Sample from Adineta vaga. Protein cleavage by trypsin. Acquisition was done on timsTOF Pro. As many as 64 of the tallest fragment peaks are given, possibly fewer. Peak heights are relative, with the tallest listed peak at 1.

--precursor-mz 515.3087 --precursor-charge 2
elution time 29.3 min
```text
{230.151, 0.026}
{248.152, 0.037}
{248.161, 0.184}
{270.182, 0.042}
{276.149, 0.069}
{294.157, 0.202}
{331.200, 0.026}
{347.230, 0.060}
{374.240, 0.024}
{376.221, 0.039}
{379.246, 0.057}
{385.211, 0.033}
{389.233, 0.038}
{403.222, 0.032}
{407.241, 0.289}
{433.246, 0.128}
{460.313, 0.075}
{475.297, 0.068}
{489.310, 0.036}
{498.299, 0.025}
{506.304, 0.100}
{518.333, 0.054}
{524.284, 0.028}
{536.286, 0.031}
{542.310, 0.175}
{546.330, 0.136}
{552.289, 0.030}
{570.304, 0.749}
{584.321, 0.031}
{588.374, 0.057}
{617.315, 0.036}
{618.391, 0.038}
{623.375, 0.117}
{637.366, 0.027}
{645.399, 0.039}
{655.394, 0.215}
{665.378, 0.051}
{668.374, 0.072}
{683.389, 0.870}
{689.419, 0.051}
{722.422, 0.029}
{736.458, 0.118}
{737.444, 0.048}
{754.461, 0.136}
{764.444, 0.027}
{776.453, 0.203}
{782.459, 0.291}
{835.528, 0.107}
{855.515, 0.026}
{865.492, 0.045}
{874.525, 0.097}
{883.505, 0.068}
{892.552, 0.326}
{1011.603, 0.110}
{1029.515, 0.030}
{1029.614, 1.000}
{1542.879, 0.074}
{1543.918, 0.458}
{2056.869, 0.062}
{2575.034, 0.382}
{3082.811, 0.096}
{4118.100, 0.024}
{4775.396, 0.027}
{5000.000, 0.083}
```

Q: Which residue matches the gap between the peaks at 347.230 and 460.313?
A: Gap 113.083: leucine or isoleucine (L/I), residue mass 113.084.

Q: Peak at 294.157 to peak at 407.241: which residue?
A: The spacing of 113.084 matches leucine or isoleucine (L/I), whose residue mass is 113.084.

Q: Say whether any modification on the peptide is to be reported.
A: The answer is no.

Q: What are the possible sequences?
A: HGVIYLVTK - 99%

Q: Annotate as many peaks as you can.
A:
1029.614 precursor
683.389 b6
570.304 b5
892.552 y8
782.459 b7
407.241 b4
655.394 a6
294.157 b3
248.161 y2
542.310 a5
754.461 a7
433.246 b8-H2O^2
736.458 y6
623.375 y5
835.528 y7
506.304 precursor-H2O^2
460.313 y4
276.149 b3-H2O
883.505 b8
347.230 y3
379.246 a4
665.378 b6-H2O
865.492 b8-H2O
270.182 int GVI
376.221 int VIY
389.233 b4-H2O
489.310 int VIYL
552.289 b5-H2O
764.444 b7-H2O
855.515 a8
230.151 y2-H2O

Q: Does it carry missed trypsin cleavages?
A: No missed sites.

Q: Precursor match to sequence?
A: The calculated value is m/z 515.3082, and the resulting error is +1.0 ppm.